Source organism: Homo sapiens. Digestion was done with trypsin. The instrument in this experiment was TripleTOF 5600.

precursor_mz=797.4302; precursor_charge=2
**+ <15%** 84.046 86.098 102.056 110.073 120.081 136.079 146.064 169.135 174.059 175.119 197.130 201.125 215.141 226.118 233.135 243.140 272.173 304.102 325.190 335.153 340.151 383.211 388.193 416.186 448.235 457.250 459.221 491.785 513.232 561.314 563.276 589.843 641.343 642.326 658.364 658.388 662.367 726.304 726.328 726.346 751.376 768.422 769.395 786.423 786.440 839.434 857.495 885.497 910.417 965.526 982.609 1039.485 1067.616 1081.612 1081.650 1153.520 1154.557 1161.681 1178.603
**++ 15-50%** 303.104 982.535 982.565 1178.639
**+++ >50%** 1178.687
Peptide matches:
1. [Acetyl]-MEIPVPVQPSWLR (confidence 99%)
Modified residues: acetylation on the N-terminus
Formula: C74H116N18O19S
Mass error: +4.6 ppm
Bonds covered: 10 of 12
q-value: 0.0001
Source protein: Heat shock protein beta-6 (HSPB6, O14558)
Protein's organism: Homo sapiens
What each peak is:
mz,ion
1178.687,y10
303.104,b2
982.535,y8
658.364,y5
174.059,b1
416.186,b3
491.785,y8++
197.130,internal PV
86.098,imm L/I
325.190,internal PVQ
786.423,y6
102.056,imm E
169.135,internal PV-CO
965.526,y8-NH3
226.118,internal QP
388.193,a3
175.119,y1
885.497,y7
146.064,a1
1081.612,y9
589.843,y10++
513.232,b4
641.343,y5-NH3
769.395,y6-NH3
561.314,y4
768.422,y6-H2O
457.250,y3-NH3